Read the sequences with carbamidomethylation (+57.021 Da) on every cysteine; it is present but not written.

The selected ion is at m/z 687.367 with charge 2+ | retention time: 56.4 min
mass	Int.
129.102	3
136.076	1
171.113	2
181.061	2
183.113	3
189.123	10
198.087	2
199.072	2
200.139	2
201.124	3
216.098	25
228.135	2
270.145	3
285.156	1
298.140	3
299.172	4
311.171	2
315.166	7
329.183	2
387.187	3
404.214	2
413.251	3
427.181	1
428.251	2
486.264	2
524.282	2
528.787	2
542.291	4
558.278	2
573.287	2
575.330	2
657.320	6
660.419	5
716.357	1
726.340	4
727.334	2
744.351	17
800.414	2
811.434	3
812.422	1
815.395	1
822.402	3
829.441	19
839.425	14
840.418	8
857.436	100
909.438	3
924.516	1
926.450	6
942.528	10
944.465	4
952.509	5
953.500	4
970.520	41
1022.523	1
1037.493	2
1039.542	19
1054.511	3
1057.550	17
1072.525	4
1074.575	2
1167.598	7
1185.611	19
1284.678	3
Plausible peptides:
  LGNKEDSLISQVA | 0.99
Modified residues: none | Chemical formula: C58H100N16O22 | Calculated mass: 1372.7198 Da | Matched intensity: 85% | Bonds covered: 11 of 12 | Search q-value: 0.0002 | Precursor neutral mass: 1372.719 Da
Peak labels: 171.113 is b(2)+; 183.113 is internal SL-H2O; 189.123 is y(2)+; 198.087 is internal SQ-H2O; 200.139 is internal QV-CO; 201.124 is internal SL; 216.098 is internal SQ; 228.135 is internal QV; 285.156 is b(3)+; 299.172 is y(3)-H2O+; 311.171 is internal ISQ-H2O; 315.166 is internal SQV; 329.183 is internal ISQ; 387.187 is y(4)-NH3+; 404.214 is y(4)+; 413.251 is b(4)+; 428.251 is internal ISQV; 524.282 is b(5)-H2O+; 542.291 is b(5)+; 657.320 is b(6)+; 716.357 is a(7)+; 726.340 is b(7)-H2O+; 744.351 is b(7)+; 829.441 is a(8)+; 839.425 is b(8)-H2O+; 840.418 is b(8)-NH3+; 857.436 is b(8)+; 942.528 is a(9)+; 944.465 is y(9)-NH3+; 952.509 is b(9)-H2O+; 953.500 is b(9)-NH3+; 970.520 is b(9)+; 1039.542 is b(10)-H2O+; 1057.550 is b(10)+; 1167.598 is b(11)-H2O+; 1185.611 is b(11)+; 1284.678 is b(12)+

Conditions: Digest: trypsin. Run on Orbitrap Exploris 480.